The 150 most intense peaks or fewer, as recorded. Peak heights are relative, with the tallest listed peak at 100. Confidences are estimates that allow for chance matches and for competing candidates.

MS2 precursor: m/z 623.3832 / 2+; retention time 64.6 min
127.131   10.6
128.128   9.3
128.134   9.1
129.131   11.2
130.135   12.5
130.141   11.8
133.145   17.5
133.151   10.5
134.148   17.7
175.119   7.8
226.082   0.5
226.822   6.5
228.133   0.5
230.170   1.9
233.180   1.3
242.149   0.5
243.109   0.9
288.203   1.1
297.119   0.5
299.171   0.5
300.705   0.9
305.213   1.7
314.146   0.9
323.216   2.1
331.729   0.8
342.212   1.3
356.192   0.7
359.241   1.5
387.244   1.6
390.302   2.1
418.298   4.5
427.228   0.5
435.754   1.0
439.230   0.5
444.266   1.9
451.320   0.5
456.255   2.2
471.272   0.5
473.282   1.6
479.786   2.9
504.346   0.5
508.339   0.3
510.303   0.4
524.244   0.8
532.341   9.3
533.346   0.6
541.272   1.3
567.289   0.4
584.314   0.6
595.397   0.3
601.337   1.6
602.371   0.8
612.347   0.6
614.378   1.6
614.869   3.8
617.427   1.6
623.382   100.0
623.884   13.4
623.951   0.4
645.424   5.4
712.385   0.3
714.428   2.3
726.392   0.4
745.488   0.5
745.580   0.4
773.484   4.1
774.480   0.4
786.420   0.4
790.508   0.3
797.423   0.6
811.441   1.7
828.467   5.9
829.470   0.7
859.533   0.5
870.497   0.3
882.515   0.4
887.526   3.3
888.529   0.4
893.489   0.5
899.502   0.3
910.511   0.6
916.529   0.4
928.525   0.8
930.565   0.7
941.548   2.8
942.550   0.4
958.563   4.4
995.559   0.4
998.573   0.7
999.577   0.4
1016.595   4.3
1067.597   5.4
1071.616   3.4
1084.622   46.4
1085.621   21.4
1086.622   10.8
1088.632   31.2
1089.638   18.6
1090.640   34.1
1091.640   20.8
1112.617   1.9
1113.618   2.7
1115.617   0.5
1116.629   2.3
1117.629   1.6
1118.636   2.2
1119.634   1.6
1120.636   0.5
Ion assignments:
ion	m/z
y1	175.119
y2	288.203
y3	359.241
y4	473.282
y5	601.337
y6	714.428
y7	828.467
b1	418.298
b2	532.341
b3	645.424
b4	773.484
b5	887.526
b6	958.563
y3-NH3	342.212
y4-NH3	456.255
y5-NH3	584.314
y7-NH3	811.441
b5-NH3	870.497
a1	390.302
a2	504.346
a3	617.427
a4	745.488
a5	859.533
a6	930.565
parent-H2O++	614.378
parent-NH3++	614.869
parent++	623.382
int NAL	299.171
int QNA	314.146
int NIQ	356.192
int IQNA	427.228
tag ion	305.213
tag reporter	127.131
tag reporter	128.128
tag reporter	128.134
tag reporter	129.131
tag reporter	130.135
tag reporter	130.141
tag reporter	133.145
tag reporter	133.151
tag reporter	134.148
b2 13C	533.346
parent++ 13C	623.884
b4 13C	774.480
y7 13C	829.470
b5 13C	888.529
Best hit: (+304.21)-LNIQNALR (99%)
PTMs: a TMTpro tag on the N-terminus | Formula: C48[13C]7H97N15[15N]2O15 | Mass error: -0.6 ppm | Explained intensity: 55% | Measured neutral mass: 1244.752 Da

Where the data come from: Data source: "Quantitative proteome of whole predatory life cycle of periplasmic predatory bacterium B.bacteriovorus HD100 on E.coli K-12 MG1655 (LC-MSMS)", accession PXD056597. Organism: Bdellovibrio bacteriovorus HD100. Peptides were produced with trypsin as the protease. Instrument of acquisition: Orbitrap Fusion Lumos.